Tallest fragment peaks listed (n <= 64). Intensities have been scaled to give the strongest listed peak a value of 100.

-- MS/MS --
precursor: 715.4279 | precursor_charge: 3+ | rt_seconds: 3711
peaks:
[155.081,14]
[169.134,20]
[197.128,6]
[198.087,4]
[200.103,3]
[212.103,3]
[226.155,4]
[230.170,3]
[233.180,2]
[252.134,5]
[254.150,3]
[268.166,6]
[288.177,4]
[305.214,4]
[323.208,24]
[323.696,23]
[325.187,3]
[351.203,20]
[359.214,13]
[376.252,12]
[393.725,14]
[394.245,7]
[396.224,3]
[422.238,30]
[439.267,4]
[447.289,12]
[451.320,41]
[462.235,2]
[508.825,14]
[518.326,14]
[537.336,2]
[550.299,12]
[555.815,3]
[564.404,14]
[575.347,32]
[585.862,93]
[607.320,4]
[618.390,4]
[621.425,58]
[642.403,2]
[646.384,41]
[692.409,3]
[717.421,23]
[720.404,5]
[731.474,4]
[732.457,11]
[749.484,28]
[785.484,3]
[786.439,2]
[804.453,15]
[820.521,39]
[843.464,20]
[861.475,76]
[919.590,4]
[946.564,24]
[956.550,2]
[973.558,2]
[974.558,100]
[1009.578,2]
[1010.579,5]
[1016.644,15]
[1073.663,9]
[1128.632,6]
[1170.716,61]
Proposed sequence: (tmtpro)-AAAGAASGLPGPVAQGLK(tmtpro)
P(correct): 99%
Formula: C83[13C]14H164N22[15N]4O27
Monoisotopic mass: 2143.2610 Da
Share of listed intensity explained: 87%
Bond coverage: 17 of 17
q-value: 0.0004
Taxon: Mus musculus
Termini: one end was not made by the enzyme
Stretches of unproven order: none
What each peak is:
| m/z | ion |
|---|---|
| 451.320 | y1 |
| 564.404 | y2 |
| 621.425 | y3 |
| 749.484 | y4 |
| 820.521 | y5 |
| 919.590 | y6 |
| 1016.644 | y7 |
| 508.825 | y7 2+ |
| 1073.663 | y8 |
| 537.336 | y8 2+ |
| 1170.716 | y9 |
| 585.862 | y9 2+ |
| 642.403 | y10 2+ |
| 376.252 | b1 |
| 447.289 | b2 |
| 518.326 | b3 |
| 575.347 | b4 |
| 646.384 | b5 |
| 717.421 | b6 |
| 804.453 | b7 |
| 861.475 | b8 |
| 974.558 | b9 |
| 1128.632 | b11 |
| 731.474 | y4-H2O |
| 732.457 | y4-NH3 |
| 786.439 | b7-H2O |
| 843.464 | b8-H2O |
| 956.550 | b9-H2O |
| 618.390 | a5 |
| 946.564 | a9 |
| 155.081 | internal PG |
| 169.134 | internal PV-CO |
| 197.128 | internal PV |
| 200.103 | internal AQ |
| 252.134 | internal PGP |
| 254.150 | internal GPV |
| 268.166 | internal GLP |
| 325.187 | internal GLPG |
| 351.203 | internal PGPV |
| 396.224 | internal PVAQ |
| 422.238 | internal PGPVA |
| 550.299 | internal PGPVAQ |
| 305.214 | cleaved tag |

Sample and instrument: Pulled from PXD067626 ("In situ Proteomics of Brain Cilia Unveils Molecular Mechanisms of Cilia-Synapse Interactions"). The biological material was derived from Mus musculus. The sample: extract: streptavidin-enriched biotinylated proteins; fraction: fraction 9. enzyme=trypsin. Fragmentation used: HCD.